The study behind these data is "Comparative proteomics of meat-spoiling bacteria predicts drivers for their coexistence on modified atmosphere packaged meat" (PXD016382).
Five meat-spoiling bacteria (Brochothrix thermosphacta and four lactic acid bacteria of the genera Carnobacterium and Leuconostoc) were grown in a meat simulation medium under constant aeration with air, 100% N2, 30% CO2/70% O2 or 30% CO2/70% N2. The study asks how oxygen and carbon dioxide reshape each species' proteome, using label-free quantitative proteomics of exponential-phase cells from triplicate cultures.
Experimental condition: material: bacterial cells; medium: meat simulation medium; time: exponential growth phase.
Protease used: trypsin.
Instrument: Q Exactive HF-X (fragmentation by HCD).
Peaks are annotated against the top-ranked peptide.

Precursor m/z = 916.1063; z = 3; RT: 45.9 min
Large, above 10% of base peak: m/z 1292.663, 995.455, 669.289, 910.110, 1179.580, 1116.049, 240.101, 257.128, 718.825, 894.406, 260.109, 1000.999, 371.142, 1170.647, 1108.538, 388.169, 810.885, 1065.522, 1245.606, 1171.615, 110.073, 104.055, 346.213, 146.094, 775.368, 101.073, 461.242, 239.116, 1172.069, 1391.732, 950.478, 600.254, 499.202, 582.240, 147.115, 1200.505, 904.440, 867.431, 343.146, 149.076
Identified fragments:
m/z 147.115: y1 +K
m/z 346.213: y3 +AQ
m/z 461.242: y4 +D
m/z 894.406: y8
m/z 995.455: y9 +T
m/z 1108.538: y10 +I
m/z 1179.580: y11 +A
m/z 1292.663: y12 +I
m/z 1391.732: y13 +V
m/z 950.478: y18^2
m/z 1000.999: y19^2 +T
m/z 1065.522: y20^2 +E
m/z 1116.049: y21^2 +T
m/z 1245.606: y23^2 +MQ
m/z 257.128: b2 +QQ
m/z 388.169: b3 +M
m/z 239.116: b2-H2O
m/z 240.101: b2-NH3
m/z 371.142: b3-NH3
m/z 499.202: b4-NH3
m/z 600.254: b5-NH3
m/z 1200.505: b11-H2O
m/z 669.289: b12-H2O^2
m/z 718.825: b13-H2O^2
m/z 775.368: b14-H2O^2
m/z 810.885: b15-H2O^2
m/z 867.431: b16-H2O^2
m/z 101.073: a1
m/z 910.110: precursor-H2O^3
m/z 260.109: int. QM
m/z 104.055: immonium M
m/z 110.073: immonium H
Sequences that fit:
- QQMQTETADNAHVIAITGNFDDAQK - 99%
PTMs: none
Molecular formula: C114H180N34O43S
Mass error: +11.2 ppm
Share of listed intensity explained: 87%
Bonds covered: 15 of 24
Observed mass: 2745.297 Da